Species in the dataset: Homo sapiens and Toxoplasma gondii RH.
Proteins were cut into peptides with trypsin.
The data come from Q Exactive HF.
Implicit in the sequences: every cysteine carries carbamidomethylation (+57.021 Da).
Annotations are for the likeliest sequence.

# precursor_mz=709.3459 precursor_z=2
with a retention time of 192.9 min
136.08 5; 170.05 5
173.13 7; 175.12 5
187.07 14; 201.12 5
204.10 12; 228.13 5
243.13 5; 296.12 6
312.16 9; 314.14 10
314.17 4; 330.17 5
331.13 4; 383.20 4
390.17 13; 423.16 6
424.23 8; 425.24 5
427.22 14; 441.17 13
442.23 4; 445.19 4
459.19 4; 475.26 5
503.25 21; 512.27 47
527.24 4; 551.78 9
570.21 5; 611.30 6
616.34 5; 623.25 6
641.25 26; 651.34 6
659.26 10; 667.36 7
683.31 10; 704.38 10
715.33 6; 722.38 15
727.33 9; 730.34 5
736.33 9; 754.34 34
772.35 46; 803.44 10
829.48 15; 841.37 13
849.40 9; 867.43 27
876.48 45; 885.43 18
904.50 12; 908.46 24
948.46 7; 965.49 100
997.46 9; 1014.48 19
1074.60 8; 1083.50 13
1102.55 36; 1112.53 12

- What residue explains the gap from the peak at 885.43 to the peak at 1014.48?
  The step is 129.05; glutamate (E) has residue mass 129.04 and matches it.

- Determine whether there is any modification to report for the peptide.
  None.

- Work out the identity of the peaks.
  y2-NH3 (187.07) | y2 (204.10) | int(LES-H2O) (312.16) | int(AEL) (314.17) | int(LES) (330.17) | b4 (331.13) | b6-H2O (441.17) | b6 (459.19) | b8-H2O (641.25) | b8 (659.26) | b9-H2O (754.34) | b9 (772.35) | b10-H2O (867.43) | b10 (885.43) | b11 (1014.48) | b12-H2O (1083.50)

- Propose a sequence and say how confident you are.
  GSGEGAAELLESLNA
Reliability: 99%
Close rivals: none in contention

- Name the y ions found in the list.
  y2.